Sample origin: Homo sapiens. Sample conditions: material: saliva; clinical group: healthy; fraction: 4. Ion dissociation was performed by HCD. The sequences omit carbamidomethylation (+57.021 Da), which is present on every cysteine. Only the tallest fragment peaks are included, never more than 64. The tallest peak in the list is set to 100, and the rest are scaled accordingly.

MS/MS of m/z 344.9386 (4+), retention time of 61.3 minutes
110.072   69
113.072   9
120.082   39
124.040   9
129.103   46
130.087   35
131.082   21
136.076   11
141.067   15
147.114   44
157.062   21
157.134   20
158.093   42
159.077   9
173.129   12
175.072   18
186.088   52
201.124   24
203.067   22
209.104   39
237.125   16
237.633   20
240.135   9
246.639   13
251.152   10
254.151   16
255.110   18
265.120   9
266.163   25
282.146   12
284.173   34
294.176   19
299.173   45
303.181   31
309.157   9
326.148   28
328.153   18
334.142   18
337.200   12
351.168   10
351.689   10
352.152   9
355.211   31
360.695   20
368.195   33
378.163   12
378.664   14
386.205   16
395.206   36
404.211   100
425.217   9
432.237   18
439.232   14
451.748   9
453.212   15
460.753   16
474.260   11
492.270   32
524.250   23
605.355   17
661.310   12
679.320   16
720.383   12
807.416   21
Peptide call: NALSALSDLHAHK
Confidence: 99%
Mass error: +3.2 ppm | Share of listed intensity explained: 71% | Backbone bonds with an ion: 11 of 12 | From protein: Hemoglobin subunit alpha (HBA1, P69905) | Taxon: Homo sapiens
Fragment annotation:
404.211: y7(2+)
110.072: H immonium
186.088: b2
129.103: y1-18
299.173: b3
147.114: y1
158.093: a2
209.104: internal HA
395.206: y7-18(2+)
130.087: y1-17
284.173: y2
368.195: b4-18
492.270: y4
355.211: y3
303.181: y5(2+)
266.163: y2-18
201.124: internal LS
203.067: internal SD
131.082: internal SA-28
807.416: y7
360.695: y6(2+)
175.072: internal SD-28
605.355: y5
386.205: b4
460.753: y8(2+)
453.212: internal SDLH
141.067: internal SA-18
439.232: b5-18
246.639: y4(2+)
282.146: b3-17
173.129: internal LS-28
720.383: y6
337.200: y3-18
474.260: y4-18
251.152: internal LH
351.689: y6-18(2+)
159.077: internal SA
451.748: y8-18(2+)